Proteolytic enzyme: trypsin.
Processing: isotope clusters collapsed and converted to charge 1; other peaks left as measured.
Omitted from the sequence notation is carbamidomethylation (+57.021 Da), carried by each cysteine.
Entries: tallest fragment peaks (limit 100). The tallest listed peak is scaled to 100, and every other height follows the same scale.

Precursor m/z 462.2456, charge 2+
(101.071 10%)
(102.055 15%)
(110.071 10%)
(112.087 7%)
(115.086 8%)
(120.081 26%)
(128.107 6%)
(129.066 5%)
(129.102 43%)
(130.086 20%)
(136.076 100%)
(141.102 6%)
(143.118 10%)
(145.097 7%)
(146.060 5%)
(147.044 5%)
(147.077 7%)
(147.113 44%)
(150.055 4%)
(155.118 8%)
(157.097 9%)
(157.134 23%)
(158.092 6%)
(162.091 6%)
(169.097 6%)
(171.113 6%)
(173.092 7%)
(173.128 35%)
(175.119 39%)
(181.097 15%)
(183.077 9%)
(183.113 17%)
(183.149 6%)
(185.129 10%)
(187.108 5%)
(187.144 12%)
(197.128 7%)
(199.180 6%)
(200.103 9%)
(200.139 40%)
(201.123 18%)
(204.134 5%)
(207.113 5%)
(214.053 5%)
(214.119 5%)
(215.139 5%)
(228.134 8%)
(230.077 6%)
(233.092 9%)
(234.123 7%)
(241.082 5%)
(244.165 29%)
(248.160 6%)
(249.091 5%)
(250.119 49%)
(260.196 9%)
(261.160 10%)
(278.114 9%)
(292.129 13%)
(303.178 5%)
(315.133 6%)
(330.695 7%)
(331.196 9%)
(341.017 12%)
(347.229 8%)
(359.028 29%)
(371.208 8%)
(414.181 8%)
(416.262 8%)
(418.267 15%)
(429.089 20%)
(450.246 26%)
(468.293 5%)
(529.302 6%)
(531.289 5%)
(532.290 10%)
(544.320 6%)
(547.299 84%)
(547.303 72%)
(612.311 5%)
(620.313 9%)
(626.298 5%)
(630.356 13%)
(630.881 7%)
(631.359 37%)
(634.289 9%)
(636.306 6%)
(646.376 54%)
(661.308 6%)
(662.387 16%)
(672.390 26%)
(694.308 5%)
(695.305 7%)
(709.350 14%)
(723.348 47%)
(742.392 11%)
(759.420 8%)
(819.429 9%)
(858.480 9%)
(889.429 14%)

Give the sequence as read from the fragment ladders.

Taking the precursor at m/z 462.2456 with its charge of 2+, we get a neutral mass of 922.477 Da.

Take water plus a proton (19.018) as the start and read the y series from the C-terminus:
y1 147.113: +128.095 = K
y2 260.196: +113.083 = L/I
y3 347.229: +87.033 = S
y4 418.267: +71.038 = A
y5 547.303: +129.036 = E
y6 646.376: +99.073 = V
Intact peptide (MH+) less the final y ion: 277.11 = a gap that fits N + Y (order open)

Putting the steps together: <277.11>VEASLK. This is not a full sequence. Leu and Ile weigh the same, so both are written L.

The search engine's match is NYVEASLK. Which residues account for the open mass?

277.11 = NY (calculated 277.106)
Its calculated mass is 922.476 Da, and the precursor gives 922.477.

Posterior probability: 99%
Ions assigned: 102.055: immonium E, 129.102: y1-H2O, 130.086: y1-NH3, 136.076: immonium Y, 147.113: y1, 201.123: y4-NH3++, 250.119: a2, 260.196: y2, 278.114: b2, 347.229: y3, 418.267: y4, 529.302: y5-H2O, 547.303: y5, 646.376: y6